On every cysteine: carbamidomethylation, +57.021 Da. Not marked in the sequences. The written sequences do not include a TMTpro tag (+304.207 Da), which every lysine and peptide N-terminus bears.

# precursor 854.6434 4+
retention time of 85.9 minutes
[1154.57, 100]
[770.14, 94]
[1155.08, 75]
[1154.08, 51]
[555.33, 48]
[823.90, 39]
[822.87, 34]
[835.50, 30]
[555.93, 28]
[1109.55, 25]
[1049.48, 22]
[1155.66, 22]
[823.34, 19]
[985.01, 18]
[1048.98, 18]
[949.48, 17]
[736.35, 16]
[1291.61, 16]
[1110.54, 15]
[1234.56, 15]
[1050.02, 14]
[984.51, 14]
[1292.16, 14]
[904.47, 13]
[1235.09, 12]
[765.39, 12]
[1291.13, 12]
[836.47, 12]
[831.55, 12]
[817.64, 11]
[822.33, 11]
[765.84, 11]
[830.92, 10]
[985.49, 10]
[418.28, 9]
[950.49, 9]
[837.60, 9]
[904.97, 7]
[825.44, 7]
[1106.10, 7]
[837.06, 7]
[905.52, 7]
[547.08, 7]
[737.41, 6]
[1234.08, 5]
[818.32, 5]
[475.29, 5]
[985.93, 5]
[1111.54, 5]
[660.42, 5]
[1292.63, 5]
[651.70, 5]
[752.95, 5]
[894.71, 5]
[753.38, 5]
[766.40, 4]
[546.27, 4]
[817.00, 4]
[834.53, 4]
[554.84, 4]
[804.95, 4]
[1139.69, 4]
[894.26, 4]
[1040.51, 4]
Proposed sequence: TN(deam)TNVNCPIECFMPLDVQADREDSRE (45%); TNTN(deam)VNCPIECFMPLDVQADREDSRE (40%); anything else (15%)
Ions assigned (first sequence):
| m/z | ion |
|---|---|
| 555.33 | b7²⁺ |
| 736.35 | b4 |
| 737.41 | b4 isotope |
| 765.39 | y13²⁺ |
| 770.14 | y19³⁺ |
| 823.34 | y20³⁺ |
| 830.92 | y14²⁺ |
| 835.50 | b5 |
| 836.47 | b5 isotope |
| 894.26 | y22³⁺ |
| 904.47 | y15²⁺ |
| 949.48 | b6 |
| 950.49 | b6 isotope |
| 984.51 | y16²⁺ |
| 1048.98 | y17²⁺ or b15²⁺ |
| 1109.55 | b7 |
| 1110.54 | b7 isotope |
| 1154.08 | y19²⁺ |
| 1234.08 | y20²⁺ |
| 1291.13 | y21²⁺ |

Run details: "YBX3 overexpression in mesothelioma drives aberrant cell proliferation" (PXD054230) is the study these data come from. The biological material was derived from Homo sapiens. Experimental condition: material: cultured cells; extract: OOPS interface (RNA-bound proteins); mixed conditions: mesothelioma patient-derived cell lines 7T, 8T, 13T and healthy primary control cells. The peptides come from proteins digested with trypsin. Instrument = Orbitrap Fusion Lumos; fragmentation = CID. The fragment scans are low resolution (about ±0.5 m/z).